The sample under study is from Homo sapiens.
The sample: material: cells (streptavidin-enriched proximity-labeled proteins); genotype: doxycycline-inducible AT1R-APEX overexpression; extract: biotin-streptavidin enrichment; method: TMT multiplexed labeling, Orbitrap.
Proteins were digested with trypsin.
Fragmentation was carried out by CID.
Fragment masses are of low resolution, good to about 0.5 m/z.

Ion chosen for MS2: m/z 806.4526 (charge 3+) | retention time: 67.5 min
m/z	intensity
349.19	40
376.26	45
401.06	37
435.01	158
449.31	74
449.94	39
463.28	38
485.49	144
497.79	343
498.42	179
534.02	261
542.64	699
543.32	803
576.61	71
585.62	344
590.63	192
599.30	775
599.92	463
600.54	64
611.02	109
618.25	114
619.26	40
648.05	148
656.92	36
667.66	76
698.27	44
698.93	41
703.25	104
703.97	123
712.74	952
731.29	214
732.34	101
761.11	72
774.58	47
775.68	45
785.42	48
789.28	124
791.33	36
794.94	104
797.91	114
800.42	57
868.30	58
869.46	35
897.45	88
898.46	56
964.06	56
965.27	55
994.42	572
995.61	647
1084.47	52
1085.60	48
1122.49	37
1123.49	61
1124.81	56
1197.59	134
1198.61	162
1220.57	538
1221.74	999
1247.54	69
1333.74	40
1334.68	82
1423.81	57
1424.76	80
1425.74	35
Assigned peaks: 703.25 y6, 897.45 y8, 449.31 y8++, 994.42 y9, 497.79 y9++, 1123.49 y10, 1220.57 y11, 611.02 y11++, 1333.74 y12, 618.25 b4, 731.29 b5, 868.30 b6, 435.01 b6++, 485.49 b7++, 1084.47 b8, 542.64 b8++, 1197.59 b9, 599.30 b9++, 648.05 b10++, 1423.81 b11, 712.74 b11++, 619.26 b4 iso1, 732.34 b5 iso1, 869.46 b6 iso1, 898.46 y8 iso1
Leading candidate: [TMT6plex]-AVAFIHTDLPEPPPSLTVQR (prob. 99%)
Formula: C108[13C]4H178N27[15N]O31
Monoisotopic mass: 2416.3317 Da
Taxon: Homo sapiens
Order not shown by the fragments: A1-F4, S15-R20